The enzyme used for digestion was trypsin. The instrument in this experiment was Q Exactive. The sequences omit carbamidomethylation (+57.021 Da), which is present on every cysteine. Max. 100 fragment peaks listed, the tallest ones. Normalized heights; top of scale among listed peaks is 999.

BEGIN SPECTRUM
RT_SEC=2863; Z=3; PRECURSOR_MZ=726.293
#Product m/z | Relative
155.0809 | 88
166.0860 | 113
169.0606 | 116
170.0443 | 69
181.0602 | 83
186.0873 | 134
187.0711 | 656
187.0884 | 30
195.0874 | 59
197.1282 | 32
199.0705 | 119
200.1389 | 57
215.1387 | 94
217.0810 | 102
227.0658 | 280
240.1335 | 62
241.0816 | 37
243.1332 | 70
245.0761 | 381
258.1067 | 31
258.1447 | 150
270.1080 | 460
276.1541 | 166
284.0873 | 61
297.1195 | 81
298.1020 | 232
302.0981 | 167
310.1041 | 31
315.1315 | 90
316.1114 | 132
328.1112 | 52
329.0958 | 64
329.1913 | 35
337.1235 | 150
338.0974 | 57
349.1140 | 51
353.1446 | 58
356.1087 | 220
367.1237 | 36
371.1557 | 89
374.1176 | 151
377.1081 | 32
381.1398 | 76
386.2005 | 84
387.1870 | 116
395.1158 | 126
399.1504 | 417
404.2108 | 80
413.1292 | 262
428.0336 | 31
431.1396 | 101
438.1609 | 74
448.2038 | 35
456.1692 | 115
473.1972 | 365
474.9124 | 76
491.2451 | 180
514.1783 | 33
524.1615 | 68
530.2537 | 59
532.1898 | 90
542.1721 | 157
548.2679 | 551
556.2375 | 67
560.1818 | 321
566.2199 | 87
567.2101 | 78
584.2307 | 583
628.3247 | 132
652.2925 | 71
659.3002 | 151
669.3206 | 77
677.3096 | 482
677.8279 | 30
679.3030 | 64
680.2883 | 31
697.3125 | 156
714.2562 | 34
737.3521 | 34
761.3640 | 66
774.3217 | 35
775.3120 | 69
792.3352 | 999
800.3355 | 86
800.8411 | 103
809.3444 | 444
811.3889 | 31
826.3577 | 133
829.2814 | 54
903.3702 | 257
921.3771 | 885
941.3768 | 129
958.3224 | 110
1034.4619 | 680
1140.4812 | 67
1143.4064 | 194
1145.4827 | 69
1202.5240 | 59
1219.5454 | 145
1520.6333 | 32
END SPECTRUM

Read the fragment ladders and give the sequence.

A precursor at m/z 726.293 with charge 3+ means a neutral mass of 2175.857 Da.

The y ladder begins at 19.018 (water plus a proton) and is read from the C-terminus:
y2 276.1541: +257.1363 = possibly A + W, or E + K, or R + T
y3 404.2108: +128.0567 = Q
y4 491.2451: +87.0343 = S
y5 548.2679: +57.0228 = G
y6 677.3096: +129.0417 = E
y7 792.3352: +115.0256 = D
y8 921.3771: +129.0419 = E
y9 1034.4619: +113.0848 = L/I
y11 1219.5454: +185.0835 = possibly A + N, or G + Q
y(n) 1520.6333: +301.0879 = possibly D + W
Step from the final y ion to the whole peptide (MH+): 656.23 = a gap, left open

We read the b series from the N-terminus, starting from a proton (1.007):
b2 245.0761: +244.0688 = possibly D + E, or M(+15.99) + P
b3 374.1176: +129.0415 = E
b4 431.1396: +57.0220 = G
b5 560.1818: +129.0422 = E
b7 714.2562: +154.0744 = possibly G + P
b8 829.2814: +115.0252 = D
b9 958.3224: +129.0410 = E
b11 1143.4064: +185.0840 = possibly A + N, or G + Q

Given the precursor mass, the b ion at 560.1818 and the y ion at 1520.6333 break bonds that are 97.06 apart: P
Given the precursor mass, the b ion at 714.2562 and the y ion at 1520.6333 break bonds that are 57.02 apart: G

Reading, N- to C-terminus: <gap 244.0688>EGEPGDE<gap 185.0840>LEDEGSQ<gap 257.1363> (unresolved stretches are given as masses). L stands for leucine or isoleucine, which have the same mass.

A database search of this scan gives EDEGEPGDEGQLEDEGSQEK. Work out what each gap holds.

244.0688 Da is ED, whose residues add up to 244.070.
185.0840 Da is GQ, whose residues add up to 185.080.
257.1363 Da is EK, whose residues add up to 257.138.
The whole peptide comes to 2175.856 Da, against 2175.857 measured.

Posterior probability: 99%
Fragment annotation:
m/z 276.15: y2+
m/z 404.21: y3+
m/z 491.25: y4+
m/z 548.27: y5+
m/z 677.31: y6+
m/z 792.34: y7+
m/z 921.38: y8+
m/z 1034.46: y9+
m/z 1219.55: y11+
m/z 1520.63: y14+
m/z 809.34: y15++
m/z 245.08: b2+
m/z 374.12: b3+
m/z 431.14: b4+
m/z 560.18: b5+
m/z 714.26: b7+
m/z 829.28: b8+
m/z 958.32: b9+
m/z 1143.41: b11+
m/z 258.14: y2-H2O+
m/z 386.20: y3-H2O+
m/z 387.19: y3-NH3+
m/z 530.25: y5-H2O+
m/z 659.30: y6-H2O+
m/z 774.32: y7-H2O+
m/z 775.31: y7-NH3+
m/z 903.37: y8-H2O+
m/z 1145.48: y10-NH3+
m/z 1202.52: y11-NH3+
m/z 800.34: y15-H2O++
m/z 227.07: b2-H2O+
m/z 356.11: b3-H2O+
m/z 413.13: b4-H2O+
m/z 542.17: b5-H2O+
m/z 217.08: a2+
m/z 532.19: a5+
m/z 155.08: PG internal
m/z 169.06: EG-H2O internal
m/z 186.09: GQ internal
m/z 187.07: EG internal
m/z 215.14: LE-CO internal
m/z 243.13: LE internal
m/z 258.11: QE internal
m/z 270.11: PGD internal
m/z 284.09: DEG-H2O internal
m/z 297.12: EGQ-H2O internal
m/z 298.10: EGE-H2O internal
m/z 302.10: DEG internal
m/z 315.13: EGQ internal
m/z 316.11: EGE internal
m/z 399.15: EPGD internal
m/z 456.17: PGDEG internal
m/z 584.23: PGDEGQ internal
m/z 187.09: GQ internal isotope
m/z 800.84: y15-H2O++ isotope